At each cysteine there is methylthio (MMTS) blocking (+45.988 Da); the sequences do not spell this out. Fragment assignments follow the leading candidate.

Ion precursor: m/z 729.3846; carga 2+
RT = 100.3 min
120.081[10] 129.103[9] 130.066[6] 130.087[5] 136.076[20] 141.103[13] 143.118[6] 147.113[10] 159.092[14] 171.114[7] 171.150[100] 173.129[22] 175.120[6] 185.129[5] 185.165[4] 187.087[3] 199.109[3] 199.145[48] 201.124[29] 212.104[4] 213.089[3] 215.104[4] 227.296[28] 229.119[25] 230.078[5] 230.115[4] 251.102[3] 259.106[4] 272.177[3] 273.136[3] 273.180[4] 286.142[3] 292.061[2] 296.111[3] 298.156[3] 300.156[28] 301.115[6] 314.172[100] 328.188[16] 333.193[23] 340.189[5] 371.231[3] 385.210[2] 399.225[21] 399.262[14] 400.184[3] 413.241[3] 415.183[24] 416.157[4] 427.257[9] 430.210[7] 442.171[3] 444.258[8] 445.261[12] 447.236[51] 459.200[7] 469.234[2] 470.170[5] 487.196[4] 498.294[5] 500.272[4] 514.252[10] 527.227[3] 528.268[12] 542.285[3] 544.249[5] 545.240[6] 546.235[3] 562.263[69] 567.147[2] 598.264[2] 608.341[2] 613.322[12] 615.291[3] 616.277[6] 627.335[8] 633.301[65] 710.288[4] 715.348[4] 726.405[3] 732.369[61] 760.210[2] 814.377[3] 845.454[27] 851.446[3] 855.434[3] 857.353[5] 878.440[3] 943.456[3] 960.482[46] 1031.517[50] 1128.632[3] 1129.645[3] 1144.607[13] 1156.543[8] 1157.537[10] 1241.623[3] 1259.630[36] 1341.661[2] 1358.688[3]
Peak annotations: 314.172 b3 | 171.150 a2 | 562.263 y4 | 633.301 y5 | 732.369 y6 | 447.236 y3 | 1031.517 y9 | 199.145 b2 | 960.482 y8 | 1259.630 y11 | 201.124 int(DL-CO) | 300.156 int(DLA) | 845.454 y7 | 229.119 int(DL) | 415.183 int(DLAD) | 333.193 y2 | 399.225 int(VDLA) | 328.188 int(VDL) | 399.262 a4 | 159.092 imm(W) | 1144.607 y10 | 613.322 b6 | 147.113 y1 | 129.103 y1-H2O | 427.257 b4 | 430.210 y3-NH3 | 171.114 int(VA) | 545.240 y4-NH3 | 616.277 y5-NH3 | 301.115 int(AN(deam)N) | 143.118 int(VA-CO) | 498.294 b5 | 185.129 int(LA) | 230.078 int(N(deam)N) | 130.087 y1-NH3 | 715.348 y6-NH3 | 487.196 int(AN(deam)NW) | 215.104 int(VD) | 416.157 int(N(deam)NW) | 1358.688 y12 | 726.405 b7 | 1241.623 y11-H2O | 400.184 int(VAN(deam)N) | 413.241 int(LADI) | 286.142 int(VAN(deam)) | 943.456 y8-NH3 | 1341.661 y12-NH3
Peptide: VVDLADIVAN(deam)NWK - confident
Modified residues: deamidation on N10 | Molecular formula: C66H104N16O21 | Precursor mass error: -1.1 ppm | Matched intensity: 77% | Bond coverage: 12 of 12

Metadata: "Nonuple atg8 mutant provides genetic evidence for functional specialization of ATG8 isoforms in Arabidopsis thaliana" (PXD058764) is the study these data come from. Sample: Arabidopsis thaliana. Recorded for this sample: strain: Col-0; material: seedlings, 7-day-old; extract: streptavidin pull-down of biotinylated proteins, on-bead trypsin digest. Protease used: trypsin. Instrument: Orbitrap Exploris 480 (fragmentation by HCD).